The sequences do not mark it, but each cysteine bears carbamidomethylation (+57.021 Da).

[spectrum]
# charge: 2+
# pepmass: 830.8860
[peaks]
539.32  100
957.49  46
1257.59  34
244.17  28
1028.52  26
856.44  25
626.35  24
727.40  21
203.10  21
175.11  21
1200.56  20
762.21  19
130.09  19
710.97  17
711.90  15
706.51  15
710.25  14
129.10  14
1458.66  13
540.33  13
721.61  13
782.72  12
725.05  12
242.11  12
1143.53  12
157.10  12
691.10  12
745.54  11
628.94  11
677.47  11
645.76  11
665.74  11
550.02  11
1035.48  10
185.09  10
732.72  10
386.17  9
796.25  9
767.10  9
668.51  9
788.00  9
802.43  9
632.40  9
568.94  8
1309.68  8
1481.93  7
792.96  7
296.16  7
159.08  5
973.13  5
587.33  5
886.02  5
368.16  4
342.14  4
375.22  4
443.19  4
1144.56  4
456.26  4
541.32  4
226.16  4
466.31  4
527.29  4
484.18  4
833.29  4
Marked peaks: [(244.17, "y2 +PK"), (539.32, "y5 +PPT"), (626.35, "y6 +S"), (727.40, "y7 +T"), (856.44, "y8 +E"), (957.49, "y9 +T"), (1028.52, "y10 +A"), (1200.56, "y12 +GD"), (1257.59, "y13 +G"), (1458.66, "y16 +GGS"), (203.10, "b2 +TT"), (129.10, "y1-H2O"), (130.09, "y1-NH3"), (226.16, "y2-H2O"), (185.09, "b2-H2O"), (242.11, "b3-H2O"), (386.17, "b5-H2O"), (443.19, "b6-H2O"), (175.11, "a2"), (159.08, "internal TG"), (296.16, "internal PPT")]
Best match: TTGGSGGDATETSPPTPK
Est. probability: 99%
Modified residues: none
Chemical formula: C67H109N19O30
Calculated mass: 1659.7588 Da
Error: -0.8 ppm
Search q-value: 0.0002
Species: Trypanosoma brucei

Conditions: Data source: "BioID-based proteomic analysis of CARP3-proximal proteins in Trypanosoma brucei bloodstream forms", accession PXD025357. Material from Trypanosoma brucei was analysed. Protein digestion was performed with trypsin. Spectra were acquired on Q Exactive. Where isotope peaks gave a fragment's charge, it was converted to its singly charged m/z.